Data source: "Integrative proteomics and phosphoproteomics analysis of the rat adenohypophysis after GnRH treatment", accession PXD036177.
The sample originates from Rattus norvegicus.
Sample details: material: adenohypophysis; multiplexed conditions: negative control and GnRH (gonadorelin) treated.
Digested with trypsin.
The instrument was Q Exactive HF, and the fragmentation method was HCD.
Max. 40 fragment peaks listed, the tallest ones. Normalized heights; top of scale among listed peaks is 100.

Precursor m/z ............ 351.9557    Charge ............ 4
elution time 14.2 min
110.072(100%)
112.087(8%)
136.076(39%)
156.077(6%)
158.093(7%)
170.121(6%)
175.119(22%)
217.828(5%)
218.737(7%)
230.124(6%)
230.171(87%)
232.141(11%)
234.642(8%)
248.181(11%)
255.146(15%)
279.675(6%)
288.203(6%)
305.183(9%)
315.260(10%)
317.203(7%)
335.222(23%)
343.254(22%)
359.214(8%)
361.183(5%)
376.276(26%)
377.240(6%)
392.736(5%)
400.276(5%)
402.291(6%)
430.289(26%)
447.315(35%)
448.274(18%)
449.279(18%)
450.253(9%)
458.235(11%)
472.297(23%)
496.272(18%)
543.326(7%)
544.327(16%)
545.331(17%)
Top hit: (+229.16)-IYDDHRK(+229.16), high
Mods: a TMT 6/10/11-plex tag on the N-terminus and a TMT 6/10/11-plex tag on K7; Formula: C57[13C]8H103N15[15N]2O17; Monoisotopic mass: 1403.7927 Da; Bond coverage: 5 of 6; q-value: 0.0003; Measured neutral mass: 1403.794 Da; Residues the ladder does not order: H5-R6
Interpreted peaks:
110.072(100%) <imm. H>
112.087(8%) <imm. R-17>
136.076(39%) <imm. Y>
156.077(6%) <none>
158.093(7%) <none>
170.121(6%) <none>
175.119(22%) <none>
217.828(5%) <none>
218.737(7%) <none>
230.124(6%) <none>
230.171(87%) <whole tag>
232.141(11%) <none>
234.642(8%) <none>
248.181(11%) <none>
255.146(15%) <none>
279.675(6%) <none>
288.203(6%) <none>
305.183(9%) <none>
315.260(10%) <a1>
317.203(7%) <none>
335.222(23%) <y3(2+)>
343.254(22%) <b1>
359.214(8%) <none>
361.183(5%) <none>
376.276(26%) <y1>
377.240(6%) <none>
392.736(5%) <y4(2+)>
400.276(5%) <none>
402.291(6%) <none>
430.289(26%) <none>
447.315(35%) <none>
448.274(18%) <none>
449.279(18%) <none>
450.253(9%) <y5(2+)>
458.235(11%) <none>
472.297(23%) <none>
496.272(18%) <none>
543.326(7%) <none>
544.327(16%) <none>
545.331(17%) <none>